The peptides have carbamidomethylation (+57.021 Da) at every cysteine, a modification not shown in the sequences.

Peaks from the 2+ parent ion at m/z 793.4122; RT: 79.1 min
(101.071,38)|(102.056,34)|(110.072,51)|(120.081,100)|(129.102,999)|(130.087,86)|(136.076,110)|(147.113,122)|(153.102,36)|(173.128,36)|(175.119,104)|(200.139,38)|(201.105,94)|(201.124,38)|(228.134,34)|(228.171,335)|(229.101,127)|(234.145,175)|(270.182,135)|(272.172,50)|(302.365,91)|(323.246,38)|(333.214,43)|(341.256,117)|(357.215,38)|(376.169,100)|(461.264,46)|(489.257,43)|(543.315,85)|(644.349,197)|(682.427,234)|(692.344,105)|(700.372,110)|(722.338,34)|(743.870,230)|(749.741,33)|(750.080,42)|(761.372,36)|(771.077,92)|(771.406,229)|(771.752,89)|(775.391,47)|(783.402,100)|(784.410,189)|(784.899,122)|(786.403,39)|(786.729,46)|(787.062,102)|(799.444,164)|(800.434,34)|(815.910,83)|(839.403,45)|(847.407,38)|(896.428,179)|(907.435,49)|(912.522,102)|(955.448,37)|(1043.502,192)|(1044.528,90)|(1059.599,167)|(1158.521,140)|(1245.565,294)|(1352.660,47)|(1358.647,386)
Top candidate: VKLSDFGFCAQVSK (0.90)
Chemical formula: C71H112N18O21S | Calculated mass: 1584.7970 Da | Backbone bonds with an ion: 12 of 13 | Protein: Serine/threonine-protein kinase PAK 4 (PAK4, O96013) | Position in protein: 454-467 | Observed mass: 1584.810 Da | Order not shown by the fragments: C9-A10
Peak assignments:
- 101.071: imm. Q
- 120.081: imm. F
- 129.102: y1-H2O
- 130.087: y1-NH3
- 147.113: y1
- 173.128: LS-CO internal
- 200.139: QV-CO internal
- 201.124: LS internal
- 228.134: QV internal
- 228.171: b2
- 234.145: y2
- 323.246: b3-H2O
- 333.214: y3
- 341.256: b3
- 461.264: y4
- 543.315: b5
- 692.344: y6
- 743.870: y13(2+)
- 784.410: parent-H2O(2+)
- 784.899: parent-NH3(2+)
- 839.403: y7
- 896.428: y8
- 1043.502: y9
- 1158.521: y10
- 1245.565: y11
- 1352.660: b12
- 1358.647: y12

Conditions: The sample was sourced from Homo sapiens. Experimental condition: material: cultured breast cancer cells; fraction: 01. The protein sample was treated with trypsin for digestion. Ion dissociation was performed by HCD.